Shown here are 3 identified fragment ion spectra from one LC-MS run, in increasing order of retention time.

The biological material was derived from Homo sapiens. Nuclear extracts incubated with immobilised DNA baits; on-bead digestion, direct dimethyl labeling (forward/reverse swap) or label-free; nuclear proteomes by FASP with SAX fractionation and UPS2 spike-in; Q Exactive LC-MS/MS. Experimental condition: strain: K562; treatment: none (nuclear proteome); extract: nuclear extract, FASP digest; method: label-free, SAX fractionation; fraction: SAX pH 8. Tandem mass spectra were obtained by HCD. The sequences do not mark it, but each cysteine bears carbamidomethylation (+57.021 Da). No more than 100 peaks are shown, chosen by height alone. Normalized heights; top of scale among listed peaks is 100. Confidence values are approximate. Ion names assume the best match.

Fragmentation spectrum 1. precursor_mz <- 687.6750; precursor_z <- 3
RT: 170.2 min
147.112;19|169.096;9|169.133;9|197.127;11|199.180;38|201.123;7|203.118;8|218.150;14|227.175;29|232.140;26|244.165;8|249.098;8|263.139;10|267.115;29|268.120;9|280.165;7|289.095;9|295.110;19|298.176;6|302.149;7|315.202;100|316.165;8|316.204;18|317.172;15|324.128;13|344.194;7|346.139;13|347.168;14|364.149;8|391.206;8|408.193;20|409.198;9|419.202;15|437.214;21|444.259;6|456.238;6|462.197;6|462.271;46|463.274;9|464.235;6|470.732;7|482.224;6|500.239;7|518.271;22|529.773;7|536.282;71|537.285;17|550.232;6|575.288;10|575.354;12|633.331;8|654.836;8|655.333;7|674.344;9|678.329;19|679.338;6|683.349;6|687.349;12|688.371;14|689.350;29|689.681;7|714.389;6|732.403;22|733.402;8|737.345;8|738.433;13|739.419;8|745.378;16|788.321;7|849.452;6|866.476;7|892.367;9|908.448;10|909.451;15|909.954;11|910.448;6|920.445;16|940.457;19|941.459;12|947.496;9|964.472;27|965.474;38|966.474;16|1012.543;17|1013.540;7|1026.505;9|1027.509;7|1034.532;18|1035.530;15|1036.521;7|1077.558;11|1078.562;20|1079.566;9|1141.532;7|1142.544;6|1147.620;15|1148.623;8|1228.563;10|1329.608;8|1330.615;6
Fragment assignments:
147.112  y1
201.123  y2-NH3
218.150  y2
249.098  b2-H2O
298.176  y3-NH3
315.202  y3
316.165  internal-FPA
316.204  y3+i
317.172  b6²⁺
324.128  b3
419.202  b4-H2O
437.214  b4
444.259  y4-H2O
462.271  y4
463.274  y4+i
518.271  b5-H2O
536.282  b5
537.285  b5+i
575.354  y5
633.331  b6
714.389  b7-H2O
732.403  b7
733.402  b7+i
849.452  y7-NH3
866.476  y7
1026.505  y8
1027.509  y8+i
1141.532  y9
1142.544  y9+i
1228.563  y10
1329.608  y11
1330.615  y11+i
Peptide: EHGIVPVTSDCQYLFPAK
Conf.: firm
Calculated mass: 2060.0037 Da
Bond coverage: 14 of 17

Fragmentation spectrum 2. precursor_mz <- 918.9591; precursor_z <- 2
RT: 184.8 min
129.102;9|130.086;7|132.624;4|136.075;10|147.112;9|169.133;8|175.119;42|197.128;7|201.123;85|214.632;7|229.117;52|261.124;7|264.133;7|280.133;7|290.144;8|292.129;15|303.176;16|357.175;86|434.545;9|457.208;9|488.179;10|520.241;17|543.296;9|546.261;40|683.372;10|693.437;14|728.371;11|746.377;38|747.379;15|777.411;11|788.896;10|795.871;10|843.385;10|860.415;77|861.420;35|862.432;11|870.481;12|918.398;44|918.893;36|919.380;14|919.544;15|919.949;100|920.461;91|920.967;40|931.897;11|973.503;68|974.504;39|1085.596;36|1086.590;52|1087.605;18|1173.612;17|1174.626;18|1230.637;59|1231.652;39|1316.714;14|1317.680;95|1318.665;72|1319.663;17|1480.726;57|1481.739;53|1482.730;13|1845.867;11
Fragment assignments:
136.075  imm Y
175.119  y1
201.123  a2
229.117  b2
264.133  internal-QY-CO
292.129  internal-QY
303.176  y2
357.175  b3
520.241  b4
546.261  y4
728.371  y6-H2O
746.377  y6
747.379  y6+i
843.385  y7-NH3
860.415  y7
861.420  y7+i
973.503  y8
974.504  y8+i
1086.590  y9
1173.612  y10
1230.637  y11
1317.680  y12
1480.726  y13
1481.739  y13+i
1482.730  y13+2i
Peptide: DIQYSGSLLNSLNEQR
Conf.: firm
Calculated mass: 1835.9014 Da
Bond coverage: 12 of 15

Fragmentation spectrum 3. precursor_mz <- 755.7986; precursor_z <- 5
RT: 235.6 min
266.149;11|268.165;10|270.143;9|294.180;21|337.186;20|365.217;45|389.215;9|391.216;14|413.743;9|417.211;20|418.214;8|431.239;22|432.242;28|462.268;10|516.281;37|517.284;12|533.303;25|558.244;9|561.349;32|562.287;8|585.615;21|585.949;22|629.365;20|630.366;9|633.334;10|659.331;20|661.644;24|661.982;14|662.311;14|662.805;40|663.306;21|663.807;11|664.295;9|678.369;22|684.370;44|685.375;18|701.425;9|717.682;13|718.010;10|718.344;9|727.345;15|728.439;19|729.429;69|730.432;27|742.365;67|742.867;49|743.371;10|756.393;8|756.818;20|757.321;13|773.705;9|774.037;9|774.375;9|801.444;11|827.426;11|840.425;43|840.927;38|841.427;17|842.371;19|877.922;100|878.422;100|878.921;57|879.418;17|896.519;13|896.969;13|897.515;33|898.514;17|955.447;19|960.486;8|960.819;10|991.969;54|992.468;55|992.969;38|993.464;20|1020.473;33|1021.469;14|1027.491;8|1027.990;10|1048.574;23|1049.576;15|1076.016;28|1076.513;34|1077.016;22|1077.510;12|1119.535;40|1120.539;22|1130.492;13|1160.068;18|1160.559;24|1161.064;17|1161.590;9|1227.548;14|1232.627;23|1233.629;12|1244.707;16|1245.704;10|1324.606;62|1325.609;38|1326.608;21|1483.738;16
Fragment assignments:
266.149  internal-PAP
268.165  internal-VPA
270.143  internal-PTA
294.180  internal-PPV
337.186  internal-PAPA
365.217  internal-VPAP
389.215  internal-PPPP
417.211  internal-PTAF
418.214  internal-PTAF+i
431.239  internal-PPVH
432.242  y4
462.268  internal-PAPPV
516.281  internal-PTAFV
517.284  internal-PTAFV+i
533.303  internal-PAPPVA
585.615  y16³⁺
585.949  y16³⁺+i
629.365  b6
630.366  b6+i
659.331  internal-PMPPVH
661.644  y18³⁺
661.982  y18³⁺+i
662.311  y18³⁺+2i
662.805  y12²⁺
663.306  y12²⁺+i
663.807  y12²⁺+2i
717.682  y20³⁺
718.010  y20³⁺+i
718.344  y20³⁺+2i
728.439  b7
773.705  y22³⁺
774.037  y22³⁺+i
774.375  y22³⁺+2i
877.922  y16²⁺
878.422  y16²⁺+i
878.921  y16²⁺+2i
879.418  y16²⁺+3i
896.519  b9
960.486  y28³⁺
960.819  y28³⁺+i
991.969  y18²⁺
992.468  y18²⁺+i
992.969  y18²⁺+2i
993.464  y18²⁺+3i
1027.491  y19²⁺
1027.990  y19²⁺+i
1076.016  y20²⁺
1076.513  y20²⁺+i
1077.016  y20²⁺+2i
1077.510  y20²⁺+3i
1130.492  y10
1160.068  y22²⁺
1227.548  y11
1324.606  y12
1325.609  y12+i
1326.608  y12+2i
Peptide: IVPTAFVPAPPVAPVPAPAPMPPVHPPPPMEDEPTSK
Conf.: good
Calculated mass: 3773.9565 Da
Bond coverage: 12 of 36